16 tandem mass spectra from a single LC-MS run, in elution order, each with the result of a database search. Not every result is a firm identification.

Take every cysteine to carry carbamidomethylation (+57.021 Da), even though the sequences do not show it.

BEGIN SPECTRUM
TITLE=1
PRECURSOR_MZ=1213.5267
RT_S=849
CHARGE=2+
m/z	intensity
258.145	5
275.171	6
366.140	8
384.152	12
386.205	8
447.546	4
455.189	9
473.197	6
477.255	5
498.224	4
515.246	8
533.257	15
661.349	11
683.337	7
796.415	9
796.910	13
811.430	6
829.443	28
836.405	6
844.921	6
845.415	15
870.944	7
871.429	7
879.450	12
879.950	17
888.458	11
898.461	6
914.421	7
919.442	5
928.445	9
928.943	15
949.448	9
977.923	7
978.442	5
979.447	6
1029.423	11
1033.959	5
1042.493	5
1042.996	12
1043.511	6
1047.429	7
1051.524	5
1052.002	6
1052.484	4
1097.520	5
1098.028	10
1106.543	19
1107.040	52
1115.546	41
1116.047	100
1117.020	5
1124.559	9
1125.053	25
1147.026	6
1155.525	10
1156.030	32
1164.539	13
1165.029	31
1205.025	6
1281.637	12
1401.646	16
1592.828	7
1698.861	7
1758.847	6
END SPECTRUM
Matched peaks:
275.17 y2 +QK
533.26 y4 +EE
661.35 y5 +K
829.44 y7 +PA
845.42 y15^2
473.20 b5
1047.43 b10
258.15 y2-NH3
386.21 y3-H2O
515.25 y4-H2O
811.43 y7-H2O
898.46 y8-H3PO4
978.44 y8-H2O
1281.64 y12-H3PO4
796.42 y15-H3PO4^2
836.41 y15-H2O^2
1758.85 y16-H3PO4
928.45 y17-H3PO4^2
1043.00 y20-H3PO4^2
384.15 b4-H2O
455.19 b5-H2O
949.45 b10-H3PO4
1029.42 b10-H2O
1164.54 precursor-H3PO4^2
1205.03 precursor-NH3^2
683.34 PAKEEQ internal
796.91 y15-H3PO4^2+i
928.94 y17-H3PO4^2+i
Top candidate: ENSAAPS(+79.97)PGRPQSAS(+79.97)PAKEEQK
Conf.: fairly confident, 85%
Could also be: none
Modified residues: phosphorylation on S7 and phosphorylation on S15
Protein: Paralemmin-1 (Palm, Q9Z0P4)
Species: Mus musculus

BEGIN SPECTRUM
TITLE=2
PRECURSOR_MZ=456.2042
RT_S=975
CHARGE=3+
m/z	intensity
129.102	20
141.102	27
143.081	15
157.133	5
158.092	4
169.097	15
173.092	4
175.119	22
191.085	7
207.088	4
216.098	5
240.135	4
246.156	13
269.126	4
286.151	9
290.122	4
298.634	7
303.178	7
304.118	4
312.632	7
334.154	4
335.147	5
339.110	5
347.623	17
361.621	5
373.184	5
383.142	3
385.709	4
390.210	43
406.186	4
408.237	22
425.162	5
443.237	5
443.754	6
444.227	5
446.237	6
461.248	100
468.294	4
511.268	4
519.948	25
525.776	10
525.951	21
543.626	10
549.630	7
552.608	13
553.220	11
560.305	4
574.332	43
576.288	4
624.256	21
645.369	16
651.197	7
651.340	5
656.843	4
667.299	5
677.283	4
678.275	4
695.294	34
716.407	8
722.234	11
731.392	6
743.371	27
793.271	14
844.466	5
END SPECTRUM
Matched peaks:
175.12 y1 +R
303.18 y2 +Q
390.21 y3 +S
461.25 y4 +A
574.33 y5 +I
645.37 y6 +A
716.41 y7 +A
844.47 y8 +Q
651.20 b5
722.23 b6 +A
361.62 b6^2
793.27 b7 +A
158.09 y1-NH3
286.15 y2-NH3
373.18 y3-NH3
443.24 y4-H2O
525.78 y10-H3PO4^2
425.16 b4-H3PO4
553.22 b5-H3PO4
624.26 b6-H3PO4
312.63 b6-H3PO4^2
695.29 b7-H3PO4
191.09 a2
143.08 AA internal
216.10 SQ internal
Top candidate: SMS(+79.97)HQAAIASQR
Conf.: fairly confident, 90%
Could also be: S(+79.97)MSHQAAIASQR (doubtful, 10%)
Modified residues: phosphorylation on S3
Protein: Vacuolar protein sorting-associated protein 26B (Vps26b, Q8C0E2)
Species: Mus musculus

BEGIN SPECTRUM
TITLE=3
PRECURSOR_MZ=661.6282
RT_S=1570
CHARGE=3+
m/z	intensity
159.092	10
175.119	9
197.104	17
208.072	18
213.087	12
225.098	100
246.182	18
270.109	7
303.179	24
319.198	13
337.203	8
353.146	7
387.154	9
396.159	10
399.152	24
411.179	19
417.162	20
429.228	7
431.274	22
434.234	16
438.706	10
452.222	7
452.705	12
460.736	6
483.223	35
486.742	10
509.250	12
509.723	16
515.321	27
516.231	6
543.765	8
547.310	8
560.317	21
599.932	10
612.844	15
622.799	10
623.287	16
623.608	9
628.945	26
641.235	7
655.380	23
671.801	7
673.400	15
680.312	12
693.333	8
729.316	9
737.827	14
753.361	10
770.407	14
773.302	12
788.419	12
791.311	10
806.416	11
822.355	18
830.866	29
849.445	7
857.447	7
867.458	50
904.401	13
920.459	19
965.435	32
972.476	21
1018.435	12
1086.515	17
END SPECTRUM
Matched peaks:
319.20 y3 +TAK
515.32 y5 +PV
753.36 y7 +AS(+79.97)
965.44 y9 +PD
483.22 y9^2
791.31 b7
396.16 b7^2
904.40 b8 +L
452.71 b8^2
1018.44 b9 +N
509.72 b9^2
655.38 y7-H3PO4
770.41 y8-H3PO4
867.46 y9-H3PO4
434.23 y9-H3PO4^2
680.31 y13-NH3^2
509.25 b5-H3PO4
693.33 b7-H3PO4
773.30 b7-H2O
387.15 b7-H2O^2
806.42 b8-H3PO4
920.46 b9-H3PO4
460.74 b9-H3PO4^2
Top candidate: KSHSS(+79.97)PSLNPDAS(+79.97)PVTAK
Conf.: tentative, 60%
Could also be: KSHS(+79.97)SPSLNPDAS(+79.97)PVTAK (doubtful, 15%); KS(+79.97)HSSPSLNPDAS(+79.97)PVTAK (doubtful, 10%)
Protein: PH and SEC7 domain-containing protein 3 (Psd3, Q2PFD7)
Species: Mus musculus

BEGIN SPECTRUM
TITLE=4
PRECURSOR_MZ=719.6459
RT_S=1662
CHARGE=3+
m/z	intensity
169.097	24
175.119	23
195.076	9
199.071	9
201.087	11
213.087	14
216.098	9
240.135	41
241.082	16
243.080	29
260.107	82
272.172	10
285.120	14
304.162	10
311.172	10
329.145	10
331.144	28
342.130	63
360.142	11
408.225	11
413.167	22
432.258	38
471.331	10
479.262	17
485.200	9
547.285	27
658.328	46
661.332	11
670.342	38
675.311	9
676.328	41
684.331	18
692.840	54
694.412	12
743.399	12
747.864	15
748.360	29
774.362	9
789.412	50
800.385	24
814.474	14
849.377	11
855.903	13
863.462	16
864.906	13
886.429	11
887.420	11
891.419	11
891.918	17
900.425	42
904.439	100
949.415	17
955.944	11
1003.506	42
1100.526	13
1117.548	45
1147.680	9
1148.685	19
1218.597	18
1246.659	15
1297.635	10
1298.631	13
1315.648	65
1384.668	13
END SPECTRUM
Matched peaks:
175.12 y1 +R
304.16 y2 +E
432.26 y3 +K
547.29 y4 +D
676.33 y5 +E
789.41 y6 +L
904.44 y7 +D
1003.51 y8 +V
1117.55 y9 +N
1218.60 y10 +T
1315.65 y11 +P
658.33 y11^2
849.38 y14^2 +SQS(+79.97)
949.42 y16^2 +AE
260.11 b2 +MQ
331.14 b3 +A
886.43 y7-H2O
887.42 y7-NH3
1100.53 y9-NH3
1297.64 y11-H2O
1298.63 y11-NH3
1384.67 y12-H3PO4
692.84 y12-H3PO4^2
800.39 y14-H3PO4^2
864.91 y15-H3PO4^2
900.43 y16-H3PO4^2
243.08 b2-NH3
201.09 AE internal
216.10 SQ internal
329.15 QAE internal
Top candidate: MQAESQS(+79.97)PTNVDLEDKER
Conf.: confident, 99%
Could also be: none
Modified residues: phosphorylation on S7
Protein: 182 kDa tankyrase-1-binding protein (Tnks1bp1, P58871)
Species: Mus musculus

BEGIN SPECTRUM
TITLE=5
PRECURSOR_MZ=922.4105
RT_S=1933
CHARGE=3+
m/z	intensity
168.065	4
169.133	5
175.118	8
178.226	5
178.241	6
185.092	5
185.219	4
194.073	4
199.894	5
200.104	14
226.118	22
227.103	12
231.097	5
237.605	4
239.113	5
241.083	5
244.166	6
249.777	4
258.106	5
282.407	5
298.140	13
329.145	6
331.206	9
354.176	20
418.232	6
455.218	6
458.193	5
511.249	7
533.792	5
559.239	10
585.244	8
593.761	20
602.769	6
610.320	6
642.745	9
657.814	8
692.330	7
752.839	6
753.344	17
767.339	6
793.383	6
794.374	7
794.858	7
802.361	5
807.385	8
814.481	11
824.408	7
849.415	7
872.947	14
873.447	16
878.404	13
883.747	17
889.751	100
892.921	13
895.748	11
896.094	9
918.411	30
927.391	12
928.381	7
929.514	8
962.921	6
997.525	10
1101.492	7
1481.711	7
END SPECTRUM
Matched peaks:
175.12 y1 +R
331.21 y3 +GV
814.48 y7
929.51 y8 +D
533.79 y9^2 +H
1481.71 y14
585.24 b10^2
642.75 b11^2 +D
593.76 b11-H3PO4^2
927.39 b18-H3PO4^2
889.75 precursor-H3PO4^3
258.11 DAA internal
Top candidate: RTGES(+79.97)ARSEDDAASGEHDIQIEGVR
Conf.: doubtful, 35%
Could also be: RTGESARS(+79.97)EDDAASGEHDIQIEGVR (doubtful, 30%); RT(+79.97)GESARSEDDAASGEHDIQIEGVR (doubtful, 25%)
Protein: Synaptic vesicle 2-related protein (Svop, Q8BFT9)
Species: Mus musculus

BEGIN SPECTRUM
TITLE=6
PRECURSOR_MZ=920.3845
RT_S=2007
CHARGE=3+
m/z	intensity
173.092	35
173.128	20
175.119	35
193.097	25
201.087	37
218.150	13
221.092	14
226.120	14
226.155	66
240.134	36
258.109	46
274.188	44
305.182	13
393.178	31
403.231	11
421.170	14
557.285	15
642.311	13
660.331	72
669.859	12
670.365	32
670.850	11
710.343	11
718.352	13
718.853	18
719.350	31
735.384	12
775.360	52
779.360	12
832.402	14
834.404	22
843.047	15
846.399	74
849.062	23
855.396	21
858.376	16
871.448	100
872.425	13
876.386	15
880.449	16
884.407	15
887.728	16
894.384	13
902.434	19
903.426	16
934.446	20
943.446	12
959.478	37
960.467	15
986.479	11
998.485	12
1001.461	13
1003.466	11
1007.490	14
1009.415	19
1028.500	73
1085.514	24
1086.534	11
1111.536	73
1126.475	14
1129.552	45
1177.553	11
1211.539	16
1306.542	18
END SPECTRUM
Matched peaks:
175.12 y1 +R
274.19 y2 +V
403.23 y3 +E
660.33 y5 +QE
775.36 y6 +D
846.40 y7 +A
959.48 y8 +L
1126.48 y9 +S(+79.97)
201.09 b2 +AE
258.11 b3 +G
421.17 b4 +Y
779.36 b7 +EKT
894.38 b8 +D
1009.42 b9 +D
1028.50 y9-H3PO4
1129.55 y10-H3PO4
1306.54 b12-H3PO4
173.09 a2
393.18 a4
887.73 precursor-H3PO4^3
193.10 GY-CO internal
221.09 GY internal
Top candidate: AEGYEKTDDVS(+79.97)EKTS(+79.97)LADQEEVR
Conf.: confident, 98%
Could also be: none
Modified residues: phosphorylation on S11 and phosphorylation on S15
Protein: Phospholipid-transporting ATPase IA (Atp8a1, P70704)
Species: Mus musculus

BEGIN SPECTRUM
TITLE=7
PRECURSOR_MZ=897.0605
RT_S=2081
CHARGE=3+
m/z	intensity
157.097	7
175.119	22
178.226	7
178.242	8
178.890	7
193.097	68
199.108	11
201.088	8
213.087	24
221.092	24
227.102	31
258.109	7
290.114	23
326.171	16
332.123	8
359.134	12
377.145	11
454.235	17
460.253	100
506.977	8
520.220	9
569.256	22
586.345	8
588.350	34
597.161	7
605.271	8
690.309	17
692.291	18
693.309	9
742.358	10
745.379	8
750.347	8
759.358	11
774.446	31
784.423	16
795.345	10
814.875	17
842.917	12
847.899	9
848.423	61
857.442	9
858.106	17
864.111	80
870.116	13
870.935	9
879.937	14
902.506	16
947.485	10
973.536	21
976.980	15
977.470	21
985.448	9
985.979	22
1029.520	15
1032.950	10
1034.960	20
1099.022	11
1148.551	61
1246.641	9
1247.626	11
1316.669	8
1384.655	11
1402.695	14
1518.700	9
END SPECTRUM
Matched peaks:
175.12 y1 +R
460.25 y4 +PST
588.35 y5 +K
774.45 y7 +SV
902.51 y8 +Q
973.54 y9 +A
1246.64 y12 +GSE
1034.96 y19^2
221.09 b2 +GY
1402.70 y14-H3PO4
759.36 y15-H3PO4^2
879.94 y17-H3PO4^2
985.98 y19-H3PO4^2
1099.02 y21-H3PO4^2
290.11 b3-H2O
377.15 b4-H2O
193.10 a2
326.17 PDI internal
569.26 PDIQD internal
Top candidate: GYSSPEPDIQDSS(+79.97)GSEAQSVKPSTR
Conf.: tentative, 60%
Could also be: GYSSPEPDIQDS(+79.97)SGSEAQSVKPSTR (doubtful, 30%); GYSSPEPDIQDSSGS(+79.97)EAQSVKPSTR (doubtful, 5%)
Protein: Oxysterol-binding protein-related protein 8 (Osbpl8, B9EJ86)
Species: Mus musculus

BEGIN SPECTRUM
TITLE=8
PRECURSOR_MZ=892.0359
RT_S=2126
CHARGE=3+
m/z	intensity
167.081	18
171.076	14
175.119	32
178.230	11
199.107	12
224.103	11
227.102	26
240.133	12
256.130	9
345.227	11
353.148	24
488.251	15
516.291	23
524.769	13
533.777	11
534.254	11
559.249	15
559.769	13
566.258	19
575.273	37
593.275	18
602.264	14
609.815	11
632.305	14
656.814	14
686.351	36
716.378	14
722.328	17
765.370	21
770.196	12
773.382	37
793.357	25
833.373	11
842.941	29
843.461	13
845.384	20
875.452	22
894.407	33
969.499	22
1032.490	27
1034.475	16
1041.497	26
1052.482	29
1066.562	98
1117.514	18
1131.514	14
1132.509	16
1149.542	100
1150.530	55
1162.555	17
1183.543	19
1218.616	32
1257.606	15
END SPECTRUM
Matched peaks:
175.12 y1 +R
593.28 y5
722.33 y6 +E
793.36 y7 +A
894.41 y8 +T
1052.48 y10 +GT
1149.54 y11 +P
575.27 y11^2
224.10 y4-NH3^2
353.15 y6-NH3^2
1034.48 y10-H2O
1131.51 y11-H2O
1132.51 y11-NH3
566.26 y11-H2O^2
602.26 y12-NH3^2
1041.50 y20-H3PO4^2
171.08 b2-H3PO4
256.13 PGT internal
Top candidate: TS(+79.97)PEPQRENAS(+79.97)PAPGTTAEEAMSR
Conf.: leaning, 80%
Could also be: T(+79.97)SPEPQRENAS(+79.97)PAPGTTAEEAMSR (doubtful, 5%)
Protein: Large proline-rich protein BAG6 (Bag6, Q9Z1R2)
Species: Mus musculus

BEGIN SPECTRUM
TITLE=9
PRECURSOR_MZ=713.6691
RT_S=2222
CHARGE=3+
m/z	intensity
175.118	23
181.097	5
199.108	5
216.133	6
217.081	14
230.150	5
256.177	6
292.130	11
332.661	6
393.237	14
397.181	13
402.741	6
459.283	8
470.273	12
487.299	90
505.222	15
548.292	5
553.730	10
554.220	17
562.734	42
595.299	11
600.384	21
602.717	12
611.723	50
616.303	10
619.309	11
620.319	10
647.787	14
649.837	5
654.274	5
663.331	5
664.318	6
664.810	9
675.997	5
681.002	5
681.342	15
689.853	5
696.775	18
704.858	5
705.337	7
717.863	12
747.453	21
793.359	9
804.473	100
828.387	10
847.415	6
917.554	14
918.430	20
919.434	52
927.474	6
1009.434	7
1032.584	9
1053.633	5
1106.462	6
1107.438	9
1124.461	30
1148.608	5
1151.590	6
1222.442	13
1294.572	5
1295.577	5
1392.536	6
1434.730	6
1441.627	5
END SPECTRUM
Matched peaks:
175.12 y1 +R
487.30 y4 +PSK
600.38 y5 +I
747.45 y6 +F
804.47 y7 +G
402.74 y7^2
917.55 y8 +I
459.28 y8^2
1032.58 y9 +D
256.18 b2 +RV
393.24 b3 +H
595.30 b5 +SD
1222.44 b10
611.72 b10^2
1392.54 b12 +IG
696.78 b12^2
470.27 y4-NH3
664.32 b6-H3PO4
332.66 b6-H3PO4^2
793.36 b7-H3PO4
397.18 b7-H3PO4^2
1009.43 b9-H3PO4
505.22 b9-H3PO4^2
1124.46 b10-H3PO4
562.73 b10-H3PO4^2
602.72 b10-H2O^2
1294.57 b12-H3PO4
647.79 b12-H3PO4^2
1441.63 b13-H3PO4
681.00 precursor-H3PO4^3
216.13 SK internal
217.08 TD internal
1295.58 b12-H3PO4+i
Top candidate: RVHSDS(+79.97)ETDDIGFIPSKR
Conf.: fairly confident, 95%
Could also be: none
Modified residues: phosphorylation on S6
Protein: Disks large homolog 4 (Dlg4, Q62108)
Species: Mus musculus

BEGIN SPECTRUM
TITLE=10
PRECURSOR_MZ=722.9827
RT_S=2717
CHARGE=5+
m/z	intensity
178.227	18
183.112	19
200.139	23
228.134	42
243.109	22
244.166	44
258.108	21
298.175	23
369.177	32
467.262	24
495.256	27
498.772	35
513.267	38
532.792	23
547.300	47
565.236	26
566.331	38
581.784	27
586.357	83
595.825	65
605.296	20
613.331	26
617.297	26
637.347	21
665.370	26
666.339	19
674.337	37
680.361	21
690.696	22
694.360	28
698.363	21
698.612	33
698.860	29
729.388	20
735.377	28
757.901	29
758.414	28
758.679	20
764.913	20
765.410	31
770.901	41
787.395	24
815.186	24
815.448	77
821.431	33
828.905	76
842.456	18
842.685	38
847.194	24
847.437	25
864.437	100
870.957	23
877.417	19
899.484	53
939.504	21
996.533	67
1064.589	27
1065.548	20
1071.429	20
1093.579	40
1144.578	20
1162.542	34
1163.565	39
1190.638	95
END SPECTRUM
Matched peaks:
244.17 y2 +PK
565.24 y5 +PGS(+79.97)
877.42 y8 +PSK
1162.54 y11 +PTS
581.78 y11^2
787.40 y15^2
864.44 y17^2 +PG
228.13 b2 +LN
467.26 y5-H3PO4
1064.59 y11-H3PO4
532.79 y11-H3PO4^2
815.45 y17-H3PO4^2
1093.58 b10-H2O
547.30 b10-H2O^2
1190.64 b11-H2O
595.83 b11-H2O^2
200.14 a2
298.18 PLS internal
566.33 PGPSVK internal
Top candidate: LNQEALQTGRPLSPIGHAPGPSVKPTSPSKPGS(+79.97)PK
Conf.: tentative, 60%
Could also be: none

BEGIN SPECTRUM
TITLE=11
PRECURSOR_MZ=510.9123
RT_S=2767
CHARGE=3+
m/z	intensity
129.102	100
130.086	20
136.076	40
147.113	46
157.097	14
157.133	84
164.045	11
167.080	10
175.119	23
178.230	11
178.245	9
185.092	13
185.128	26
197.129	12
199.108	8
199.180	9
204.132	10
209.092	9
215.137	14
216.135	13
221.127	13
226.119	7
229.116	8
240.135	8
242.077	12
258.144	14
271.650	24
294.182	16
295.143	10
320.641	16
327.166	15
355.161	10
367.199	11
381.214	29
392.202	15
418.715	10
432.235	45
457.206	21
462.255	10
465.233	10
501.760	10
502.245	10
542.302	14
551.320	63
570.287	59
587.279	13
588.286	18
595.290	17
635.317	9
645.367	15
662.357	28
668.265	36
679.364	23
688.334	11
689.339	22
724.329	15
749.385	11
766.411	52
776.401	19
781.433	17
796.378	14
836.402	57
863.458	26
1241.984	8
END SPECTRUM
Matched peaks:
147.11 y1 +K
294.18 y2 +F
381.21 y3 +S
551.32 y5 +GL
766.41 y7 +SQ
863.46 y8 +P
432.24 y8^2
216.14 b2 +SK
668.27 b6
129.10 y1-H2O
130.09 y1-NH3
662.36 y6-NH3
749.39 y7-NH3
199.11 b2-NH3
457.21 b5-H3PO4
570.29 b6-H3PO4
240.14 GLS-H2O internal
258.14 GLS internal
Top candidate: SKDS(+79.97)GLPSQGLSFK
Conf.: fairly confident, 95%
Could also be: none
Modified residues: phosphorylation on S4
Protein: Disks large homolog 2 (Dlg2, Q91XM9)
Species: Mus musculus

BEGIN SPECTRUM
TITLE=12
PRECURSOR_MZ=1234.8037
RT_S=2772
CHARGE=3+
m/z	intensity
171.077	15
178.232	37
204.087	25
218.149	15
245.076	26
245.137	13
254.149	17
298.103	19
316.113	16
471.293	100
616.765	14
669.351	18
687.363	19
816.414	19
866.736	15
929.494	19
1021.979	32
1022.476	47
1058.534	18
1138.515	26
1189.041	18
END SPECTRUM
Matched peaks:
218.15 y2 +AK
471.29 y5 +PGV
687.36 y7 +SE
816.41 y8 +E
929.49 y9 +L
1058.53 y10 +E
1021.98 y18^2
316.11 b3 +EAD
669.35 y7-H2O
298.10 b3-H2O
245.08 DE internal
254.15 PGV internal
1022.48 y18^2+i
Top candidate: EADEEDS(+79.97)DEETS(+79.97)YPERSEQEEELESEPGVAK
Conf.: doubtful, 30%
Could also be: EADEEDSDEET(+79.97)S(+79.97)YPERSEQEEELESEPGVAK (doubtful, 15%); EADEEDS(+79.97)DEET(+79.97)SYPERSEQEEELESEPGVAK (doubtful, 15%); EADEEDSDEETS(+79.97)Y(+79.97)PERSEQEEELESEPGVAK (doubtful, 10%)

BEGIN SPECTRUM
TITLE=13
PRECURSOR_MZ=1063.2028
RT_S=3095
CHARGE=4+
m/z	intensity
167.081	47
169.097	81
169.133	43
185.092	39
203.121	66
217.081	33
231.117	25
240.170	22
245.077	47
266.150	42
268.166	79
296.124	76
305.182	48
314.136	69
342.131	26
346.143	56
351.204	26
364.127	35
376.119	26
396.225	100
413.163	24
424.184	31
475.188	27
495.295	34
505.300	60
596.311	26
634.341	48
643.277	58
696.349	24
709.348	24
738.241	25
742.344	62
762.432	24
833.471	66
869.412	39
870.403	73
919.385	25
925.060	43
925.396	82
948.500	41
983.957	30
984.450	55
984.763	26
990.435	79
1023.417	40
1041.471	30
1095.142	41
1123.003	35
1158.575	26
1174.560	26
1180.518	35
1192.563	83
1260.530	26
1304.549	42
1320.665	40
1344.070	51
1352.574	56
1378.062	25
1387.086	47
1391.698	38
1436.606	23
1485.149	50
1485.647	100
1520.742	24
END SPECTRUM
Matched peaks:
305.18 y3 +SAK
505.30 y5 +SL
634.34 y6 +E
762.43 y7 +K
833.47 y8 +A
948.50 y9 +D
1192.56 y11 +ED
1320.67 y12 +K
1391.70 y13 +A
696.35 y13^2
1520.74 y14 +E
983.96 y18^2
1041.47 y19^2 +D
1123.00 y20^2 +Y
1180.52 y21^2 +D
1260.53 y22^2 +C
1352.57 y24^2 +PS
231.12 b2 +VM
346.14 b3 +D
475.19 b4 +E
643.28 b6 +PA
742.34 b7 +V
870.40 b8 +Q
1174.56 y11-H2O
1344.07 y24-NH3^2
1387.09 y25-H3PO4^2
1485.15 y27-H3PO4^2
203.12 a2
167.08 PS-H2O internal
169.10 PA internal
185.09 PS internal
217.08 SE internal
245.08 DE internal
268.17 PAV internal
296.12 PSE-H2O internal
314.14 PSE internal
342.13 DEP internal
364.13 PVS(+79.97) internal
376.12 MDE internal
396.23 PAVQ internal
738.24 PSCDYD internal
1485.65 y27-H3PO4^2+i
Top candidate: VMDEPAVQPSEPVS(+79.97)PSCDYDTETDEAKEDDAKESLSAK
Conf.: fairly confident, 95%
Could also be: none
Modified residues: phosphorylation on S14
Protein: Diacylglycerol kinase eta (Dgkh, D3YXJ0)
Species: Mus musculus

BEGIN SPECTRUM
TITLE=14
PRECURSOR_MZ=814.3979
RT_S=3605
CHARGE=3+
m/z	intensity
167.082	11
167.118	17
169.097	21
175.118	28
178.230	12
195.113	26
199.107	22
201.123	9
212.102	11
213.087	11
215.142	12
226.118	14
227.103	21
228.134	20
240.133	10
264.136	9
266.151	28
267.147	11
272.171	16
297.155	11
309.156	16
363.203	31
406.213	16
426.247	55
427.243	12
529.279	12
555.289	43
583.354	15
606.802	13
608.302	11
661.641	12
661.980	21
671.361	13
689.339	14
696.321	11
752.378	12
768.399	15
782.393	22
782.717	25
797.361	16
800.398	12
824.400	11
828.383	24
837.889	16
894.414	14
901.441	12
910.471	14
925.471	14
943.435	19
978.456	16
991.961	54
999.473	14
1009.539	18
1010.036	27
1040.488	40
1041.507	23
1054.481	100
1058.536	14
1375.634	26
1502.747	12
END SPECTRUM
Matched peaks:
175.12 y1 +R
272.17 y2 +P
583.35 y5 +PLT
978.46 y8 +DIS(+79.97)
689.34 y12^2
228.13 b2 +VQ
1058.54 y19-H3PO4^2
297.16 b3-H3PO4
Top candidate: VQS(+79.97)LEGEKLSPKSDIS(+79.97)PLTPR
Conf.: doubtful, 35%
Could also be: VQSLEGEKLS(+79.97)PKSDIS(+79.97)PLTPR (doubtful, 25%); VQSLEGEKLSPKS(+79.97)DIS(+79.97)PLTPR (doubtful, 15%); VQS(+79.97)LEGEKLS(+79.97)PKSDISPLTPR (doubtful, 10%)

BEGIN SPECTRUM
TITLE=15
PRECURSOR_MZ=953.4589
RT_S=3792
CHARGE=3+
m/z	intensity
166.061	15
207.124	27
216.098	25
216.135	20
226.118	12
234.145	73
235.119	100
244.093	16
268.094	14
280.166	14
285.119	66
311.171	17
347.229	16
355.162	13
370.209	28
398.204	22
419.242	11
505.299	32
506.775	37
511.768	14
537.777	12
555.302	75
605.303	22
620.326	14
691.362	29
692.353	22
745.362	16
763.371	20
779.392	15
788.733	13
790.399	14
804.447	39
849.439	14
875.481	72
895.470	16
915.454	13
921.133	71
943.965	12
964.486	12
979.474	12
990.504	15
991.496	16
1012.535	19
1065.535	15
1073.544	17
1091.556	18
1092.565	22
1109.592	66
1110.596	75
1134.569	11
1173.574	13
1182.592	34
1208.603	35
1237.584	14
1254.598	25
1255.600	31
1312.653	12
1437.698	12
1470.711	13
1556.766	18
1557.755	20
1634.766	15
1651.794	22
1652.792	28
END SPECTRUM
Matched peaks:
234.15 y2 +SK
347.23 y3 +L
505.30 y5 +SA
620.33 y6 +D
691.36 y7 +A
804.45 y8 +L
875.48 y9 +A
1012.54 y10 +H
506.78 y10^2
1109.59 y11 +P
555.30 y11^2
1556.77 y16
216.10 b2 +SQ
216.14 y2-H2O
1092.57 y11-NH3
1173.57 y24-NH3^2
285.12 b3-H3PO4
398.20 b4-H3PO4
990.50 b10-H3PO4
1091.56 b11-H3PO4
1651.79 b17-H3PO4
207.12 PH-CO internal
235.12 PH internal
419.24 PHAL internal
605.30 PHALAD internal
1110.60 y11+i
1652.79 b17-H3PO4+i
Top candidate: SQS(+79.97)LPHSATVTLSGTSDPHALADSALSK
Conf.: tentative, 60%
Could also be: SQSLPHS(+79.97)ATVTLSGTSDPHALADSALSK (doubtful, 15%); S(+79.97)QSLPHSATVTLSGTSDPHALADSALSK (doubtful, 10%); SQSLPHSAT(+79.97)VTLSGTSDPHALADSALSK (doubtful, 5%)
Protein: TBC1 domain family member 22A (Tbc1d22a, Q8R5A6)
Species: Mus musculus

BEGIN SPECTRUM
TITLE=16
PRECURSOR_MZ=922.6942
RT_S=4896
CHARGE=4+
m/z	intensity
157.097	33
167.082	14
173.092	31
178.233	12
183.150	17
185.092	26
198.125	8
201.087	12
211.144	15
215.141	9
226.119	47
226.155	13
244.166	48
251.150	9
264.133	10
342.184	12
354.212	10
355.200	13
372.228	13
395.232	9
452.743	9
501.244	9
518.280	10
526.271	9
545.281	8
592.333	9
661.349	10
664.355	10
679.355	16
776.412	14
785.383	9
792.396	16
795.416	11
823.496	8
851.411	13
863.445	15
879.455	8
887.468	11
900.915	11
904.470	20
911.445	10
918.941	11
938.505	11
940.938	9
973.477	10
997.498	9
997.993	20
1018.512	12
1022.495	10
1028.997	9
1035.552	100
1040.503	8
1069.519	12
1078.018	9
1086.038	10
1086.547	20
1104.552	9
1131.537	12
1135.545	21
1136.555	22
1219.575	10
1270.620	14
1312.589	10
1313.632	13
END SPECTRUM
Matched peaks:
244.17 y2 +PK
372.23 y3 +Q
938.51 y8
1035.55 y9 +P
518.28 y9^2
1022.50 y17^2
1069.52 y27^3
201.09 b2 +EA
226.16 y2-H2O
354.21 y3-H2O
355.20 y3-NH3
1018.51 y9-NH3
1312.59 y11-H2O
1078.02 y18-NH3^2
1086.04 y19-H3PO4^2
1270.62 b12-H2O
173.09 a2
342.18 PLM internal
395.23 PSPL internal
501.24 PQFQ internal
526.27 PSPLM internal
1086.55 y19-H3PO4^2+i
Top candidate: EAPSPLMIHSPQMPQFQSLTHQS(+79.97)PPQQNVQPK
Conf.: tentative, 45%
Could also be: EAPSPLMIHSPQMPQFQS(+79.97)LTHQSPPQQNVQPK (doubtful, 15%); EAPS(+79.97)PLMIHSPQMPQFQSLTHQSPPQQNVQPK (doubtful, 15%); EAPSPLMIHSPQMPQFQSLT(+79.97)HQSPPQQNVQPK (doubtful, 10%)

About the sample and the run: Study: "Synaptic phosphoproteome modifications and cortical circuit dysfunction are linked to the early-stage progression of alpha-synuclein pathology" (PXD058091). Source species: Mus musculus. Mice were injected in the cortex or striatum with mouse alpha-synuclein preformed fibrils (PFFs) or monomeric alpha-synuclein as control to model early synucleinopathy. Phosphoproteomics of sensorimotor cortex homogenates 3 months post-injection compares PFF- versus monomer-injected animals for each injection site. Sample details: strain: C57; material: sensorimotor cortex homogenate; treatment: alpha-synuclein preformed fibrils; time: 3 months post-injection; extract: phosphopeptide enrichment (PolyMAC). Digestion protease: trypsin. Acquisition details: instrument Orbitrap Fusion Lumos, fragmentation HCD.